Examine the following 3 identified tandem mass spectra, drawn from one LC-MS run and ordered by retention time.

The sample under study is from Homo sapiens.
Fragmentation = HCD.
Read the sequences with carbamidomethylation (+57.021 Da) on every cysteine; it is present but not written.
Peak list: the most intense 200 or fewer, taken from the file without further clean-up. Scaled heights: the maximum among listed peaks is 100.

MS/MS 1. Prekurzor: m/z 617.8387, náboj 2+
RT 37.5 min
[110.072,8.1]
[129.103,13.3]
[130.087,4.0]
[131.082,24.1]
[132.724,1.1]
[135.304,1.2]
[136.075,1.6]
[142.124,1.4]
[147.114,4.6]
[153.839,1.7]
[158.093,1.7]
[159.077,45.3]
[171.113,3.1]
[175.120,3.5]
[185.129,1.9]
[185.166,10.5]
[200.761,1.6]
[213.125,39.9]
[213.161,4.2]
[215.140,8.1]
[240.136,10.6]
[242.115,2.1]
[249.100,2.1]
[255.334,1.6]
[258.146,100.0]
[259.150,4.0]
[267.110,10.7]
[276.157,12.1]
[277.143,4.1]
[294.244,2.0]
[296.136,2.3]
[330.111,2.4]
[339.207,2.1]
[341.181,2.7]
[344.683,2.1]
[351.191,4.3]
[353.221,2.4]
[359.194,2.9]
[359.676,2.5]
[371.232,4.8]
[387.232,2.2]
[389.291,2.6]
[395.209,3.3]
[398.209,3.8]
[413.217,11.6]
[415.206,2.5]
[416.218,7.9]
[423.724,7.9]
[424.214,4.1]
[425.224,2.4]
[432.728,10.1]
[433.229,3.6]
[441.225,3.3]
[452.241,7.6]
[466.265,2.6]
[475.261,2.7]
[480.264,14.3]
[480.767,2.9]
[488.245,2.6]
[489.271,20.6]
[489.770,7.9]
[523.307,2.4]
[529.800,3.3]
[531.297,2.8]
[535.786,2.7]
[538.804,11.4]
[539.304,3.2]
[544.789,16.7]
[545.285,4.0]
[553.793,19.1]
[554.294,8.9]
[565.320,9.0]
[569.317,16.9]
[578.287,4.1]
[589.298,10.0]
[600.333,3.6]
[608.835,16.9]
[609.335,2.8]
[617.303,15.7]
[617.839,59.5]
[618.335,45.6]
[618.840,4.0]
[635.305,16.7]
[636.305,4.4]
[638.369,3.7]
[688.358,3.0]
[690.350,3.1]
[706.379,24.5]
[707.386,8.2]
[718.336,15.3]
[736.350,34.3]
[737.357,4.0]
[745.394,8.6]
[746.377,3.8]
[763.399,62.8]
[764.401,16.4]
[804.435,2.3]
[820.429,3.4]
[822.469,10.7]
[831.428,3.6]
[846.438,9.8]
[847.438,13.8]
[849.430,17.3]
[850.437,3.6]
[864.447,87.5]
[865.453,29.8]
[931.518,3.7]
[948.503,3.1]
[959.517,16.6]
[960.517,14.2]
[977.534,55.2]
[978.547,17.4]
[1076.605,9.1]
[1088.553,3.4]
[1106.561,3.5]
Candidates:
  SAVLTGHRHEK | 99%
Backbone bonds with an ion: 9 of 10
Measured neutral mass: 1233.663 Da
Residues whose order the peaks leave open: S1-A2
Ion assignments: 147.11: y1 | 276.16: y2 | 413.22: y3 | 569.32: y4 | 706.38: y5 | 763.40: y6 | 864.45: y7 | 432.73: y7++ | 977.53: y8 | 489.27: y8++ | 1076.61: y9 | 538.80: y9++ | 159.08: b2 | 258.15: b3 | 371.23: b4 | 822.47: b8 | 959.52: b9 | 480.26: b9++ | 544.79: b10++ | 129.10: y1-H2O | 130.09: y1-NH3 | 395.21: y3-H2O | 344.68: y5-H2O++ | 745.39: y6-H2O | 746.38: y6-NH3 | 846.44: y7-H2O | 423.72: y7-H2O++ | 424.21: y7-NH3++ | 529.80: y9-H2O++ | 565.32: y10-H2O++ | 240.14: b3-H2O | 353.22: b4-H2O | 535.79: b10-H2O++ | 131.08: a2 | 608.84: p-H2O++ | 617.84: p++ | 171.11: int AV | 185.17: int VL-CO | 213.16: int VL | 215.14: int LT | 249.10: int HE-H2O | 267.11: int HE | 296.14: int TGH | 351.19: int GHR | 452.24: int TGHR | 110.07: imm. H | 259.15: b3 13C | 433.23: y7++ 13C | 480.77: b9++ 13C | 489.77: y8++ 13C | 539.30: y9++ 13C | 609.34: p-H2O++ 13C | 707.39: y5 13C | 764.40: y6 13C | 865.45: y7 13C | 960.52: b9 13C

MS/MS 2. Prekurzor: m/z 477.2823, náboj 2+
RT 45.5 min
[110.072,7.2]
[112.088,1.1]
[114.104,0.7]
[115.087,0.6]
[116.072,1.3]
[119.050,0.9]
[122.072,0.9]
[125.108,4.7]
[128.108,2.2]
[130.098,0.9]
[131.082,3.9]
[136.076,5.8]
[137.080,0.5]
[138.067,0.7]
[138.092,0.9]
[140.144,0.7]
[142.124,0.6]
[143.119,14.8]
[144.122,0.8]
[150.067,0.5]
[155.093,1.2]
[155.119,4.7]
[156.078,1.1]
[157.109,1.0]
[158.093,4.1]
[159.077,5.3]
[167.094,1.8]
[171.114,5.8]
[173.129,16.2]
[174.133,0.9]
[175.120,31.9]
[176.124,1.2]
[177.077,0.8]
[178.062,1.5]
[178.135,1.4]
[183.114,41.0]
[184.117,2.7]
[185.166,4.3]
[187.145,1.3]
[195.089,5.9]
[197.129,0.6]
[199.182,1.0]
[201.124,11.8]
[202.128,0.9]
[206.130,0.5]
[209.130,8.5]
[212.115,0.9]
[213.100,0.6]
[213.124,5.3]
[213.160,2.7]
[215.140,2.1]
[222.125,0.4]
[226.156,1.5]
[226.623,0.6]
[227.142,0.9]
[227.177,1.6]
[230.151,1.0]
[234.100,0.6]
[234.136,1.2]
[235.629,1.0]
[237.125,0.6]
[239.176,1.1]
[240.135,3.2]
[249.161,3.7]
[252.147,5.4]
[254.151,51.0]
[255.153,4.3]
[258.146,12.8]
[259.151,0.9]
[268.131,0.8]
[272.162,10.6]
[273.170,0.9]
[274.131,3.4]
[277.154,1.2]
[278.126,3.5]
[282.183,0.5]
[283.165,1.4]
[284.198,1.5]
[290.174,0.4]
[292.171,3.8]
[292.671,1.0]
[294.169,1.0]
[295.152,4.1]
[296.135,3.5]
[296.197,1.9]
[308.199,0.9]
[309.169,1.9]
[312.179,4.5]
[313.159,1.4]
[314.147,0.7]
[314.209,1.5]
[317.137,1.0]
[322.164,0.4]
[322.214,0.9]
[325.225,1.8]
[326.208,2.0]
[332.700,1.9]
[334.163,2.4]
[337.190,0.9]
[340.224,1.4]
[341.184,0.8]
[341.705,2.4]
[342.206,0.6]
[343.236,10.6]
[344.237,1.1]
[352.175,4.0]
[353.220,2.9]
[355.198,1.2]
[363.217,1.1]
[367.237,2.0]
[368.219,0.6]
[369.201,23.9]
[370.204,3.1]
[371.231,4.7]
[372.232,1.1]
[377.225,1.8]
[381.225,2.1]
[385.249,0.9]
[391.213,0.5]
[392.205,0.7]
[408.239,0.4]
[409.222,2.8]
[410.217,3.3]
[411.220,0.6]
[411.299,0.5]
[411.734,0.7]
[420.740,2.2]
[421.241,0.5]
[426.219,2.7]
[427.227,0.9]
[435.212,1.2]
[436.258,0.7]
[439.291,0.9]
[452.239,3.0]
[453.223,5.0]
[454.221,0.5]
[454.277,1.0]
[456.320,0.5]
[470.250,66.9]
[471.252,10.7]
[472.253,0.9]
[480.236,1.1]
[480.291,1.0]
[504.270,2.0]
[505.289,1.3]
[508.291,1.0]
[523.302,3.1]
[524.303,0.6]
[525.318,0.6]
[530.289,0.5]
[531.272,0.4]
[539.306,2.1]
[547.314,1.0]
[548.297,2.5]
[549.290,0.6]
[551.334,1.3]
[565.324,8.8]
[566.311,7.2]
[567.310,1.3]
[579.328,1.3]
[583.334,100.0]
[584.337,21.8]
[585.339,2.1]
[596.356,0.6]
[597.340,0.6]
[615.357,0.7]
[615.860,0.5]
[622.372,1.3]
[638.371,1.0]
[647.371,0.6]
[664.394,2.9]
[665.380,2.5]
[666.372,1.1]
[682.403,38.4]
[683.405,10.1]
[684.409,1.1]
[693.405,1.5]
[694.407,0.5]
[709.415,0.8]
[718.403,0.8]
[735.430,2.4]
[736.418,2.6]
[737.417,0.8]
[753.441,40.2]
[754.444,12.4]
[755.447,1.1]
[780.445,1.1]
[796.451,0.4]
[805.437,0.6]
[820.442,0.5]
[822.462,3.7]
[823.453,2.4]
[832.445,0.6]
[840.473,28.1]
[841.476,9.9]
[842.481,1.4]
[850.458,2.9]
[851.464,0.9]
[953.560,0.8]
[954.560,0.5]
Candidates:
  LSAVLTGHR | 99%
Backbone bonds with an ion: 8 of 8
Measured neutral mass: 952.550 Da
Residues whose order the peaks leave open: none
Ion assignments: 175.12: y1 | 312.18: y2 | 369.20: y3 | 470.25: y4 | 235.63: y4++ | 583.33: y5 | 292.17: y5++ | 682.40: y6 | 341.71: y6++ | 753.44: y7 | 377.23: y7++ | 840.47: y8 | 420.74: y8++ | 201.12: b2 | 272.16: b3 | 371.23: b4 | 157.11: y1-H2O | 158.09: y1-NH3 | 294.17: y2-H2O | 295.15: y2-NH3 | 352.18: y3-NH3 | 452.24: y4-H2O | 453.22: y4-NH3 | 226.62: y4-H2O++ | 565.32: y5-H2O | 566.31: y5-NH3 | 283.17: y5-H2O++ | 664.39: y6-H2O | 665.38: y6-NH3 | 332.70: y6-H2O++ | 735.43: y7-H2O | 736.42: y7-NH3 | 368.22: y7-H2O++ | 822.46: y8-H2O | 823.45: y8-NH3 | 411.73: y8-H2O++ | 183.11: b2-H2O | 254.15: b3-H2O | 353.22: b4-H2O | 381.23: b8-H2O++ | 173.13: a2 | 343.24: a4 | 953.56: p | 131.08: int SA-CO | 143.12: int AV-CO | 159.08: int SA | 167.09: int GH-CO | 171.11: int AV | 185.17: int VL-CO | 187.15: int LT-CO | 195.09: int GH | 197.13: int LT-H2O | 213.16: int VL | 215.14: int LT | 240.14: int SAV-H2O | 258.15: int SAV | 278.13: int TGH-H2O | 284.20: int AVL | 296.14: int TGH | 296.20: int VLT-H2O | 314.21: int VLT | 385.25: int AVLT | 409.22: int LTGH | 110.07: imm. H | 112.09: imm. R-NH3 | 144.12: int AV-CO 13C | 174.13: a2 13C | 176.12: y1 13C | 184.12: b2-H2O 13C | 202.13: b2 13C | 255.15: b3-H2O 13C | 259.15: int SAV 13C | 292.67: y5++ 13C | 342.21: y6++ 13C | 344.24: a4 13C | 370.20: y3 13C | 372.23: b4 13C | 421.24: y8++ 13C | 471.25: y4 13C | 472.25: y4 13C2 | 567.31: y5-NH3 13C | 584.34: y5 13C | 585.34: y5 13C2 | 683.41: y6 13C | 684.41: y6 13C2 | 737.42: y7-NH3 13C | 754.44: y7 13C | 755.45: y7 13C2 | 841.48: y8 13C | 842.48: y8 13C2 | 954.56: p 13C

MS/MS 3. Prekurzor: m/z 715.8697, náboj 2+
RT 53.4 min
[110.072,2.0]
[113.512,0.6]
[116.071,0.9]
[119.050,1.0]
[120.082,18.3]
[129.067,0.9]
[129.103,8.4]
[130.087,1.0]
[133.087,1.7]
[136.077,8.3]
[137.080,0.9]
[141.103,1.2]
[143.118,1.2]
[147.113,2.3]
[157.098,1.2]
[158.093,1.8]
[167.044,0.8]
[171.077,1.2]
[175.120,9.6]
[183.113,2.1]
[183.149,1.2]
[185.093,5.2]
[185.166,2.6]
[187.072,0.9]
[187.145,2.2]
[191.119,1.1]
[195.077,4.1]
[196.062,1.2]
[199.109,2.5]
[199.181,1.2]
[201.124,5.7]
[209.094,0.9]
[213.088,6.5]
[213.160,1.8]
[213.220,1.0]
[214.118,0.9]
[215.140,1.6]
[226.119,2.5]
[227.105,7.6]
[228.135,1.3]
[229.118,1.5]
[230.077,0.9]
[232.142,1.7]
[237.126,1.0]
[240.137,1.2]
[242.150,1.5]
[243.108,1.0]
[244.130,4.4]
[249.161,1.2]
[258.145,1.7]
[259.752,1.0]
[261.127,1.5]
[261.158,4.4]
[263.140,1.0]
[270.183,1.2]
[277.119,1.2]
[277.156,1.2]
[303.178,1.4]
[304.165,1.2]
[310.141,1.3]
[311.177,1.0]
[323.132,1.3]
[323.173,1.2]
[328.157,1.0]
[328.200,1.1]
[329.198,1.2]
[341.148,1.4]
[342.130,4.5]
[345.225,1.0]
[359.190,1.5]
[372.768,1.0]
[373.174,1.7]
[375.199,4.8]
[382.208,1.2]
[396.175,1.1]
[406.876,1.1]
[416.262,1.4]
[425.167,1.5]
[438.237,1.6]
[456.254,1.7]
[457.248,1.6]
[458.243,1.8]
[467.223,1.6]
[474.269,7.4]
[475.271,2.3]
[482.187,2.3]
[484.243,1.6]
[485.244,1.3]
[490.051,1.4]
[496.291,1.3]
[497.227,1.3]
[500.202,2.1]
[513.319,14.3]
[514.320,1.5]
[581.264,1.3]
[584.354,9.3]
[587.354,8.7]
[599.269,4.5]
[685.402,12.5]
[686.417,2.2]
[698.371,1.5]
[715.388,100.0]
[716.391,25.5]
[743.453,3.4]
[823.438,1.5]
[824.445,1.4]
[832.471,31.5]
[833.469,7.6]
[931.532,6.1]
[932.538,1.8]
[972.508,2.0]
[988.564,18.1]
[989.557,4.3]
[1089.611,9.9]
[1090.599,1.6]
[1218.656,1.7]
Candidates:
  DPETGVFTAPLAGR | 99%
Backbone bonds with an ion: 12 of 13
Measured neutral mass: 1429.725 Da
Residues whose order the peaks leave open: D1-P2
Ion assignments: 175.12: y1 | 232.14: y2 | 303.18: y3 | 416.26: y4 | 513.32: y5 | 584.35: y6 | 685.40: y7 | 832.47: y8 | 931.53: y9 | 988.56: y10 | 1089.61: y11 | 1218.66: y12 | 213.09: b2 | 342.13: b3 | 500.20: b5 | 599.27: b6 | 158.09: y1-NH3 | 496.29: y5-NH3 | 195.08: b2-H2O | 425.17: b4-H2O | 482.19: b5-H2O | 581.26: b6-H2O | 185.09: a2 | 129.07: int AG | 129.10: int GV-CO | 157.10: int GV | 199.11: int PE-CO | 209.09: int PE-H2O | 227.11: int PE | 240.14: int TGV-H2O | 242.15: int LAG | 258.15: int TGV | 304.17: int GVF | 484.24: int PETGV | 120.08: imm. F | 514.32: y5 13C | 833.47: y8 13C | 932.54: y9 13C